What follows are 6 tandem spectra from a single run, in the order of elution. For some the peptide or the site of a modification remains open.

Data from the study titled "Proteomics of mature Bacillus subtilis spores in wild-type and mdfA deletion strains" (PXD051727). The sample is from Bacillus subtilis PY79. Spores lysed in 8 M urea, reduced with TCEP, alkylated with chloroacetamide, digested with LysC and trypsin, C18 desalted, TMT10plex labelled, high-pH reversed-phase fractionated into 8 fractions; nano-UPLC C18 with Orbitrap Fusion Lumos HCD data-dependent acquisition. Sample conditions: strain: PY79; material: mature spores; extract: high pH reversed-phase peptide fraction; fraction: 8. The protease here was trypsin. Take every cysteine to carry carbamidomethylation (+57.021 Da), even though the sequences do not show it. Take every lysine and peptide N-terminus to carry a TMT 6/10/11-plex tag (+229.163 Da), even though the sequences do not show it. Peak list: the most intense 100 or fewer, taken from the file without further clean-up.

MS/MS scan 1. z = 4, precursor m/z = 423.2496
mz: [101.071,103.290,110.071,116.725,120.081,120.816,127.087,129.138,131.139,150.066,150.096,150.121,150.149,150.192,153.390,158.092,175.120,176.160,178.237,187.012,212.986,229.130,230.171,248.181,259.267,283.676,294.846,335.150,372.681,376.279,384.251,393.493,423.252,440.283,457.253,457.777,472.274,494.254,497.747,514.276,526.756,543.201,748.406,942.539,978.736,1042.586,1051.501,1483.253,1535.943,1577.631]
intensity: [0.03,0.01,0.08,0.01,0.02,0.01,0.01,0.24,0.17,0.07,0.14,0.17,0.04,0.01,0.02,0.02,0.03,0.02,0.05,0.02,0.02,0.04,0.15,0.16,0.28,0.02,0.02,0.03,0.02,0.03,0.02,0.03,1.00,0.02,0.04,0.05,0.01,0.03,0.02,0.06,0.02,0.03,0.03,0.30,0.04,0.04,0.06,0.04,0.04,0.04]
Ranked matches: not identified

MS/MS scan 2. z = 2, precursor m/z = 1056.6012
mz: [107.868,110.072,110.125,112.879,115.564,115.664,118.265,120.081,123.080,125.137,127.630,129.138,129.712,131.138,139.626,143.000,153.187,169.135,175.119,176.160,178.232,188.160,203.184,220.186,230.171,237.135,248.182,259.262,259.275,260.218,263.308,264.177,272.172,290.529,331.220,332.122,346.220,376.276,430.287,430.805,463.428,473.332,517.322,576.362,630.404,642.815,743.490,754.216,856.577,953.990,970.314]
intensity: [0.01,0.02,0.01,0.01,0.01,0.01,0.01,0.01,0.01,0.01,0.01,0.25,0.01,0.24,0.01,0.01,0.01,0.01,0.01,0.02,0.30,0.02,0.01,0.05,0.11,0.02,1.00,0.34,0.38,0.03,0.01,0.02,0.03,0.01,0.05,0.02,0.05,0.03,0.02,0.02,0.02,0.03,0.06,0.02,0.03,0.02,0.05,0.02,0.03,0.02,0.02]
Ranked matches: {"TVSLLLECQLFAHVPR": "85%"}
Modifications: only the fixed ones; Matched intensity: 26%; Protein: Uncharacterized protein YqgN (yqgN, P54491); Residues the ladder does not order: E7-V14
Matched peaks: y1 (175.119), y2 (272.172), b1 (331.220), b2 (430.287), b3 (517.322), b4 (630.404), b5 (743.490), b6 (856.577), immonium H (110.072), immonium F (120.081), whole tag (230.171), reporter (129.138), reporter (131.138)

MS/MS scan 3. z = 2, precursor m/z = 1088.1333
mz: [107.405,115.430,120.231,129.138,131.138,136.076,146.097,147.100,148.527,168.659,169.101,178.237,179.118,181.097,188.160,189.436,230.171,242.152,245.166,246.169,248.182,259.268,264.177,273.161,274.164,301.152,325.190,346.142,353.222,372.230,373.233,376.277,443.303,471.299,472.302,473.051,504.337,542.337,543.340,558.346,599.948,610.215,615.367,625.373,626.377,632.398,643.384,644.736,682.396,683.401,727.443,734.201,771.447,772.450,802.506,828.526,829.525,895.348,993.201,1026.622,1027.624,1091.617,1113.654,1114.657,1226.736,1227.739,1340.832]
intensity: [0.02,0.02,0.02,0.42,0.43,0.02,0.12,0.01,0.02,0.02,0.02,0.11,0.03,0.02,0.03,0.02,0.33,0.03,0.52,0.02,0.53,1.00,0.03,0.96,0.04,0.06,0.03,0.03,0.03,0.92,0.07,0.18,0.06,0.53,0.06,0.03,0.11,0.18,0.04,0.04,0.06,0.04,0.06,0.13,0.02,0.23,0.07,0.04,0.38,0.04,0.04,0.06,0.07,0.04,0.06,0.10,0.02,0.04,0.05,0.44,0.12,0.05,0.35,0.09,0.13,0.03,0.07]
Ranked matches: not identified

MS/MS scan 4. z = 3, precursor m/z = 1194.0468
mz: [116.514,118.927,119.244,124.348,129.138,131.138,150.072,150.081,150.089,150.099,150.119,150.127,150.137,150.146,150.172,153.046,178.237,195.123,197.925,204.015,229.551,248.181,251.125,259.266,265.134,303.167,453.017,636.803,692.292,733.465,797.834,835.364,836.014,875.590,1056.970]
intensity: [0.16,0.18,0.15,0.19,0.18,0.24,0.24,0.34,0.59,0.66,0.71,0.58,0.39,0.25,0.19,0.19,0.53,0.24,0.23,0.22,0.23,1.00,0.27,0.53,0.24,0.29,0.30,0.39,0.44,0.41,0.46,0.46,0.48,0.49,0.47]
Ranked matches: unknown

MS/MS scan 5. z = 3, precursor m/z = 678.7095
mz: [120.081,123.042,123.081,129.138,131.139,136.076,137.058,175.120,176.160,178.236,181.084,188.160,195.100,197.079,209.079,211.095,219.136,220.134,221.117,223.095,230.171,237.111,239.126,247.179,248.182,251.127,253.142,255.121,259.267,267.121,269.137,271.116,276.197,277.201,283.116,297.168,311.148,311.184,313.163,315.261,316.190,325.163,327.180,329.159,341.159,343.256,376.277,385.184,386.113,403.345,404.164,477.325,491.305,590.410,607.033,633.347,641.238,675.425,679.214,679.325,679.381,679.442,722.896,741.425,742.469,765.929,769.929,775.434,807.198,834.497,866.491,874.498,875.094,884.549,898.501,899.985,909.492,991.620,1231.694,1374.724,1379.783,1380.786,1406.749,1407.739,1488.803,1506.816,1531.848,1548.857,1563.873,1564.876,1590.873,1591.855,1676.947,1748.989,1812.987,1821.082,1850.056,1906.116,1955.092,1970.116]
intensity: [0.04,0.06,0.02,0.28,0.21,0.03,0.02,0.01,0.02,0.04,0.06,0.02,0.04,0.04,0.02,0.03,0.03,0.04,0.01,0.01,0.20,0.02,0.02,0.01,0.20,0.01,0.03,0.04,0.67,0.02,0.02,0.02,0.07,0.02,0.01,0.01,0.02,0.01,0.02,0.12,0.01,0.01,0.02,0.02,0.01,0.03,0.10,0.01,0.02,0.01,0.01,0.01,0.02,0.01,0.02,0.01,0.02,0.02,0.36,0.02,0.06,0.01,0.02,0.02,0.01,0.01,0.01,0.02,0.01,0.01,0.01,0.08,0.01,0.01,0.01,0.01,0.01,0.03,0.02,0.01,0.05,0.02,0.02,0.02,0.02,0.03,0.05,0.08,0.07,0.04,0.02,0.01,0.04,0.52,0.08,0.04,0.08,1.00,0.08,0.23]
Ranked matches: no reliable match

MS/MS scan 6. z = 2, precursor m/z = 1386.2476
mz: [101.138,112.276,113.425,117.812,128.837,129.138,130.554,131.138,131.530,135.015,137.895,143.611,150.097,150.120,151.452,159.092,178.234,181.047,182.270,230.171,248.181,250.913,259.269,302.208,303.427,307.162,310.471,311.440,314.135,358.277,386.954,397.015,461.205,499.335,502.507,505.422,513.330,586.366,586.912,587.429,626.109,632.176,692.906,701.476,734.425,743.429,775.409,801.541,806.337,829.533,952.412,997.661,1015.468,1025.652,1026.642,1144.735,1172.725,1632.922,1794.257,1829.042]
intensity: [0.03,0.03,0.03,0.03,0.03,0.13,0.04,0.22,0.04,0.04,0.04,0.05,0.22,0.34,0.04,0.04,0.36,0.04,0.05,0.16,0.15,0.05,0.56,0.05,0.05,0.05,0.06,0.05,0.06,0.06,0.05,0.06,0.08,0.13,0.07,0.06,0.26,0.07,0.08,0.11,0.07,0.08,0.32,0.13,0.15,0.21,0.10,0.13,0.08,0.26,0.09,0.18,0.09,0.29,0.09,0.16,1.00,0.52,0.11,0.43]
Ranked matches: {"KNQPVFPDTFLTYNWLVSGS": "75%"}
Matched peaks: b1 (587.429), b2 (701.476), b3 (829.533), b5 (1025.652), b6 (1172.725), b10 (1632.922), b12-H2O (1829.042), a3 (801.541), a5 (997.661), a6 (1144.735), internal PDT (314.135), internal FPDT (461.205), immonium W (159.092), whole tag (230.171), reporter (129.138), reporter (131.138)